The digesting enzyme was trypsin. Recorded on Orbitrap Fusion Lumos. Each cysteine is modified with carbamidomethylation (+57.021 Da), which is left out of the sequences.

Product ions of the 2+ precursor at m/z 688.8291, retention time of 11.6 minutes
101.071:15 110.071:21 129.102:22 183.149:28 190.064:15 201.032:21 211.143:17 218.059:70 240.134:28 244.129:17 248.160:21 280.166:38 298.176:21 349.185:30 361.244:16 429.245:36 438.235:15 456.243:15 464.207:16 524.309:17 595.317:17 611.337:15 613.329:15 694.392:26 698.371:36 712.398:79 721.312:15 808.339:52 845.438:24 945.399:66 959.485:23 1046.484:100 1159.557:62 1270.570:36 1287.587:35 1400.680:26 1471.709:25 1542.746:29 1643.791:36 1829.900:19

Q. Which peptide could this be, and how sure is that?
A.
#1 GCLSNFSSYLTK (prob. 99%)

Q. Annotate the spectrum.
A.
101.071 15 unassigned
110.071 21 unassigned
129.102 22 y1-H2O
183.149 28 unassigned
190.064 15 a2
201.032 21 unassigned
211.143 17 unassigned
218.059 70 b2
240.134 28 unassigned
244.129 17 unassigned
248.160 21 y2
280.166 38 unassigned
298.176 21 unassigned
349.185 30 unassigned
361.244 16 y3
429.245 36 unassigned
438.235 15 unassigned
456.243 15 unassigned
464.207 16 unassigned
524.309 17 y4
595.317 17 unassigned
611.337 15 y5
613.329 15 unassigned
694.392 26 unassigned
698.371 36 y6
712.398 79 unassigned
721.312 15 unassigned
808.339 52 unassigned
845.438 24 y7
945.399 66 unassigned
959.485 23 y8
1046.484 100 unassigned
1159.557 62 unassigned
1270.570 36 unassigned
1287.587 35 unassigned
1400.680 26 unassigned
1471.709 25 unassigned
1542.746 29 unassigned
1643.791 36 unassigned
1829.900 19 unassigned
Probable second peptide in the scan: KQPTGTVPLSVTAALQLTHSQEDSSR (4+), giving y3 349.19, y4 464.21, b6 613.33, b7 712.40, y6 721.31, y7 808.34, y8 945.40, y11 1287.59, y12 1400.68, y13 1471.71, y14 1542.75, y15 1643.79, y17 1829.90